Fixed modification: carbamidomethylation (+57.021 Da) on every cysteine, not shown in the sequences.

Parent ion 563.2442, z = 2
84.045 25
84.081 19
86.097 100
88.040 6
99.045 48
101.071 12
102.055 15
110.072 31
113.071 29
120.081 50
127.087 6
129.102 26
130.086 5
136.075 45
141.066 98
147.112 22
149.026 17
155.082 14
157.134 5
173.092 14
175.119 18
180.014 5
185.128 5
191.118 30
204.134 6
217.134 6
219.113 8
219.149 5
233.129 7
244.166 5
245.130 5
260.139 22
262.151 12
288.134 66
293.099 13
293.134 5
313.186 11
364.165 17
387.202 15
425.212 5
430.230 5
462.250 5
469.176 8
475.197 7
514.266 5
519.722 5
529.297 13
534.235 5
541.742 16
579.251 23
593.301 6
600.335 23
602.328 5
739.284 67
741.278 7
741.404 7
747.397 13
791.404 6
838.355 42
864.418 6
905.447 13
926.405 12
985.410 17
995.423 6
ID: [+43.0058]-PFVCSQCGK
How sure: 0.99
Formula: C46H72N14O15S2; Error: -0.4 ppm; Source protein: Zinc finger protein 460 (ZNF460, Q14592); Neutral mass: 1124.474 Da; Order taken from the database: S5-Q6
Labelled peaks:
mz,ion
147.112,y1
204.134,y2
364.165,y3
579.251,y5
739.284,y6
838.355,y7
141.066,b1
288.134,b2
387.202,b3
129.102,y1-H2O
130.086,y1-NH3
475.197,y4-NH3
113.071,a1
260.139,a2
84.045,immonium Q-NH3
84.081,immonium K-NH3
101.071,immonium Q
120.081,immonium F

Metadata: Sample source (organism): Homo sapiens. The sample: strain: U2OS; extract: His10-SUMO-2 conjugate purification (denaturing). Digest: trypsin. Ions fragmented via HCD.